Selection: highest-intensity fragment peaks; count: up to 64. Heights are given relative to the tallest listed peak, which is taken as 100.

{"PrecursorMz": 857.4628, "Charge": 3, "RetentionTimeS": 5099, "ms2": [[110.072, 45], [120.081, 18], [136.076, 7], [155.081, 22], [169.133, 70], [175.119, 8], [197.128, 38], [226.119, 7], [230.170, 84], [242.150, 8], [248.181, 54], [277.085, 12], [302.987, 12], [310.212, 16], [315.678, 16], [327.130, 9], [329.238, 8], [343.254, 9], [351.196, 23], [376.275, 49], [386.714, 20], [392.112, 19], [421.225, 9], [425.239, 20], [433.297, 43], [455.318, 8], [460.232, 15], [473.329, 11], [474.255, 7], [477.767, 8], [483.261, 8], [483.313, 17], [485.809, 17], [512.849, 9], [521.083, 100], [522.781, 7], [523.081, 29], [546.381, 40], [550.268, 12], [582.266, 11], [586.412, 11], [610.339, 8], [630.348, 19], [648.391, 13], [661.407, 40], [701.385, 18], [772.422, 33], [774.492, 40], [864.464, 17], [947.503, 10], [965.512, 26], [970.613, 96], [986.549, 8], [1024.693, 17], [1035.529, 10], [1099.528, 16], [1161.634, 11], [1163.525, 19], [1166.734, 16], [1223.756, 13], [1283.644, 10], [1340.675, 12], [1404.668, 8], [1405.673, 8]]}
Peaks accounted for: 376.275 -> y1 +K(tmt), 433.297 -> y2 +G, 546.381 -> y3 +L, 661.407 -> y4 +D, 774.492 -> y5 +L, 970.613 -> y7 +PV, 485.809 -> y7++, 1166.734 -> y9 +PV, 1223.756 -> y10 +G, 483.313 -> b3 +(tmt)-GPV, 630.348 -> b4 +M(ox), 701.385 -> b5 +A, 772.422 -> b6 +A, 1163.525 -> b9 +M(ox)ED, 1404.668 -> b12 +LAG, 1099.528 -> b9-CH4SO, 1283.644 -> b11-CH4SO, 1340.675 -> b12-CH4SO, 455.318 -> a3, 226.119 -> int. AGP, 242.150 -> int. LAG, 310.212 -> int. PVL, 392.112 -> int. M(ox)ED, 425.239 -> int. PVLD, 230.170 -> cleaved tag, 1405.673 -> b12 M+1
First choice: (tmt)-GPVM(ox)AAM(ox)EDLAGPVPVLDLGK(tmt), 0.99
Modified residues: a TMT 6/10/11-plex tag on the N-terminus, oxidation on M4, oxidation on M7 and a TMT 6/10/11-plex tag on K21 | Calculated monoisotopic mass: 2569.3901 Da | Precursor mass error: -9.2 ppm | Intensity explained: 48% | Cleavages seen: 13 of 20 | Protein: Myozenin 3 (MYOZ3, F7CA91) | Protein positions: 8-28 | Species: Equus caballus | Observed mass: 2569.367 Da

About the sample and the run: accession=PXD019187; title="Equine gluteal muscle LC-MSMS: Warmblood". Derived from Equus caballus. The study asks which molecular changes drive myofibrillar myopathy (MFM) in Warmblood horses. Gluteus medius biopsies from 5 MFM and 4 control Warmblood horses were profiled by TMT10 quantitative proteomics alongside a separate mRNA-seq dataset. Snap-frozen gluteal muscle in RIPA buffer; FASP trypsin digest; C18 desalting; TMT10 labelling, pooled; OFFGEL fractionation into 12 fractions; EASY-nLC 1200 C18 nano-LC; Q Exactive HF-X, top 20 HCD. The sample: strain: Warmblood; material: gluteus medius muscle; mixed groups: myofibrillar myopathy and control horses in one TMT10 set; extract: RIPA buffer protein extract, tryptic peptides. Peptides were produced with trypsin as the protease.